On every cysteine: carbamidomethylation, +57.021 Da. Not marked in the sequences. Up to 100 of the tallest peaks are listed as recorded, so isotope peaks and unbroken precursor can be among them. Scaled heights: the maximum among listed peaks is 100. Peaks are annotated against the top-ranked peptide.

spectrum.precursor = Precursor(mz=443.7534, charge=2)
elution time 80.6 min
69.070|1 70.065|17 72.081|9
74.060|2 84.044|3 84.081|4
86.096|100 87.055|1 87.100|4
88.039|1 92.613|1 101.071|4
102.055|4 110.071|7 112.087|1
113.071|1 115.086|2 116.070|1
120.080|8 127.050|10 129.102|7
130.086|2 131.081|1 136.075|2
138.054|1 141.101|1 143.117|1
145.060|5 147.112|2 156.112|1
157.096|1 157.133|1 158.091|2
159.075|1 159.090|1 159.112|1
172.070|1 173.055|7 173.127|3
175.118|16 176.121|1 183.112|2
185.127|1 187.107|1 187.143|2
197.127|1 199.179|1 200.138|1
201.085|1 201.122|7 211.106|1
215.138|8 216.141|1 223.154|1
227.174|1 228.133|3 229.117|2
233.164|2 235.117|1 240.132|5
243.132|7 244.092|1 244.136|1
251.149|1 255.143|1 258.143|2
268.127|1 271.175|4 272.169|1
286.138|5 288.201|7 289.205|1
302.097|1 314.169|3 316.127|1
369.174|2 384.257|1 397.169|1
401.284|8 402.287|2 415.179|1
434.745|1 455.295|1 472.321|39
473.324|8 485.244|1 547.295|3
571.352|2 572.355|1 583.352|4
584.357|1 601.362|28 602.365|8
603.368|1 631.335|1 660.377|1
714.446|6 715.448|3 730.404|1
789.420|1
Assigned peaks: 84.044 (Imm-E-H2O); 86.096 (Imm-L/I); 87.100 (Imm-L/I isotope); 88.039 (Imm-D); 102.055 (Imm-E); 112.087 (Imm-R-NH3); 145.060 (a2); 157.133 (int. AL-CO); 158.091 (y1-NH3); 173.055 (b2); 175.118 (y1); 176.121 (y1 isotope); 185.127 (int. AL); 199.179 (int. LI-CO); 201.085 (int. EA); 201.122 (int. DL-CO); 215.138 (int. LE-CO); 216.141 (int. LE-CO isotope); 227.174 (int. LI); 229.117 (int. DL); 243.132 (int. LE); 244.136 (int. LE isotope); 258.143 (a3); 268.127 (b3-H2O); 271.175 (y2-NH3); 286.138 (b3); 288.201 (y2); 289.205 (y2 isotope); 314.169 (int. LEA); 384.257 (y3-NH3); 397.169 (b4-H2O); 401.284 (y3); 402.287 (y3 isotope); 415.179 (b4); 434.745 (prec-H2O++); 455.295 (y4-NH3); 472.321 (y4); 473.324 (y4 isotope); 583.352 (y5-H2O); 584.357 (y5-H2O isotope); 601.362 (y5); 602.365 (y5 isotope); 603.368 (y5 2nd isotope); 714.446 (y6); 715.448 (y6 isotope)
Ranking:
  GDLEALIR (99%)
Modified residues: none; Molecular formula: C38H67N11O13; Theoretical neutral mass: 885.4920 Da; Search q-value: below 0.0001; Taxon: Sparus aurata; Order not fixed by the main ion series: G1-D2

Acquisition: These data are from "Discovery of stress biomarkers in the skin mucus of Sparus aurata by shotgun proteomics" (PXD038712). The analysed material came from Sparus aurata. The sample: material: skin mucus; treatment: repeated net-handling. Digestion protease: trypsin. These spectra were measured on Q Exactive.